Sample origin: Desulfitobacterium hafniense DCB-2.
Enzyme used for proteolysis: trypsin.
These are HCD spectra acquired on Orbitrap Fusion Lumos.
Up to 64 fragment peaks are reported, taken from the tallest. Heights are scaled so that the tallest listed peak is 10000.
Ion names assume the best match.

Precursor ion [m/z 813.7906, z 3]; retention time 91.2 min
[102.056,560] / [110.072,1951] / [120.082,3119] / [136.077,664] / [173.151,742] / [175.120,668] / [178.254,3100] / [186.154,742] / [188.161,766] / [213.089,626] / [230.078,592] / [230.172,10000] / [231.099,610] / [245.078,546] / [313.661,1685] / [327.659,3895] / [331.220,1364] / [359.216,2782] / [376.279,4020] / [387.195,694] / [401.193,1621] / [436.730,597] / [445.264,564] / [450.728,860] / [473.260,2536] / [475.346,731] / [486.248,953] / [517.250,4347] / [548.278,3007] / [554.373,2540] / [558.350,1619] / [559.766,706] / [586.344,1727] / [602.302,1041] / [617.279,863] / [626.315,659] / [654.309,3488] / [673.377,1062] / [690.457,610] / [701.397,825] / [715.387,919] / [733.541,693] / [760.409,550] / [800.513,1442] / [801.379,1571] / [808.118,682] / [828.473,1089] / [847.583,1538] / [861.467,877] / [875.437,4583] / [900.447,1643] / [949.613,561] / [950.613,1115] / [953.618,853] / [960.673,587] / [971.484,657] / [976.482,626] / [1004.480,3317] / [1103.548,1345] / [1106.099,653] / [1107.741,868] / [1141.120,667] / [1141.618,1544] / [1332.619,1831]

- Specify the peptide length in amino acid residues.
  Length: 15 residues.

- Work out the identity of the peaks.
  230.17 -> intact tag; 875.44 -> b6; 376.28 -> y1; 1004.48 -> b7; 120.08 -> imm. F; 359.22 -> b1; 554.37 -> y5^2+; 473.26 -> b2; 1332.62 -> b10; 586.34 -> b3; 558.35 -> a3; 847.58 -> y3; 331.22 -> a1; 1103.55 -> b8; 673.38 -> b4; 1107.74 -> y5; 733.54 -> y2; 808.12 -> precursor-NH3^3+; 976.48 -> a7; 960.67 -> y4; 445.26 -> a2; 102.06 -> imm. E; 760.41 -> b5

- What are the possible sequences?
  [+229.1629]-ENLSSDEVNDFLNK[+229.1629]K[+229.1629]
Certainty: very strong, 99%